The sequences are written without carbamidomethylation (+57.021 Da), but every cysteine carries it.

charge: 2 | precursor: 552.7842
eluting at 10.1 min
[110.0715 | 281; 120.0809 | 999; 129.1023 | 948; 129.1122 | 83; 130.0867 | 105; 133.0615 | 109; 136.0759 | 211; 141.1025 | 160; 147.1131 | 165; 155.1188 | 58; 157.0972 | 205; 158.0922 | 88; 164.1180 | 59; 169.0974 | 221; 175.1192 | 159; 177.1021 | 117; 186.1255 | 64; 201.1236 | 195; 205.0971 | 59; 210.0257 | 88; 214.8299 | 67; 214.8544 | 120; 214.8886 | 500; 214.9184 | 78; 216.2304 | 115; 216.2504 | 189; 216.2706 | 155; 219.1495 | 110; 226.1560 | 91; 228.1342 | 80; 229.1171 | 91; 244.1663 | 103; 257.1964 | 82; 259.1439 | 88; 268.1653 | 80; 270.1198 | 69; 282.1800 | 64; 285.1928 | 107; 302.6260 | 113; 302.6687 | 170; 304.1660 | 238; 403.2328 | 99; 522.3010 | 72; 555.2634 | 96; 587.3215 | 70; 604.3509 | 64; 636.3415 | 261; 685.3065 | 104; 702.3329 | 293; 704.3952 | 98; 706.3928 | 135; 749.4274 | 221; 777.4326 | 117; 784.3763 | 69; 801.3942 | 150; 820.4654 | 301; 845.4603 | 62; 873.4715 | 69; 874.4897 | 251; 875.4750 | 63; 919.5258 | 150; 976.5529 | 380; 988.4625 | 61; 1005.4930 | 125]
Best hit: VGFVFREHN, probability 99%
Molecular formula: C51H73N15O13
Calculated mass: 1103.5512 Da
Error: +2.4 ppm
Intensity explained: 38%
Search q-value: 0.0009
Observed mass: 1103.554 Da
Specificity: one end was not made by the enzyme
Matched peaks:
120.0809 imm. F
129.1023 a2+
702.3329 y5+
110.0715 imm. H
304.1660 b3+
157.0972 b2+
801.3942 y6+
1005.4930 y8+
133.0615 y1+
685.3065 y5-NH3+
403.2328 b4+
555.2634 y4+
129.1122 imm. R
784.3763 y6-NH3+
270.1198 y2+
988.4625 y8-NH3+

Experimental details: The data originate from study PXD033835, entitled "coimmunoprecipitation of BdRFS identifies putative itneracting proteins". Source organism: Brachypodium distachyon. Conditions of this sample: material: leaf; health: healthy; extract: co-immunoprecipitation eluate, in-gel trypsin digest. Digestion protease: trypsin. The measurements used Q Exactive HF as the mass spectrometer and HCD for fragmentation.